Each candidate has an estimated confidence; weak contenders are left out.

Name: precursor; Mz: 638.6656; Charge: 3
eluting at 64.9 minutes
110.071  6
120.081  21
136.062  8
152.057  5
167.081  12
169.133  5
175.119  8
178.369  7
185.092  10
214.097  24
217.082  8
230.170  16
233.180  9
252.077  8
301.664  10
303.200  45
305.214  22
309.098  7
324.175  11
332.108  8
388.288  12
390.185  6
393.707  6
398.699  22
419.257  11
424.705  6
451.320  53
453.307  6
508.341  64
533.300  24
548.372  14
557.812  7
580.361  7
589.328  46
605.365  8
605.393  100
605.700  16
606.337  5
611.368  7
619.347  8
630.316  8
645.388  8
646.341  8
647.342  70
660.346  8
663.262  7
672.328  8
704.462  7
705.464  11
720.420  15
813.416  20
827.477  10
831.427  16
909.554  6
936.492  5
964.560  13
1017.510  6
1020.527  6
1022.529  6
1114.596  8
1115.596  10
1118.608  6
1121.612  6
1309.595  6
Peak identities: 605.393 = y_3; 647.342 = b_3; 508.341 = y_2; 451.320 = y_1; 303.200 = y_3^2; 533.300 = b_2; 305.214 = tag ion; 120.081 = immonium F; 813.416 = b_5-18; 831.427 = b_5; 720.420 = y_4; 167.081 = int PS-18; 419.257 = b_1; 185.092 = int PS; 619.347 = a_3; 332.108 = int SED; 630.316 = b_3-17; 217.082 = int SE; 663.262 = int PSFSED; 1309.595 = b_9; 936.492 = y_6
Best match: (tmtpro)-NNNPSFSEDPGK(tmtpro)
Probability correct: 99%
Precursor mass error: -1.4 ppm
Bonds covered: 9 of 11
Neutral mass: 1912.975 Da

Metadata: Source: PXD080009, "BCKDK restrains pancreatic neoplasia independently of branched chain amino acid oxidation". The sample is from Mus musculus. Proteins were proteolysed with trypsin. Instrument: Orbitrap Fusion Lumos, HCD.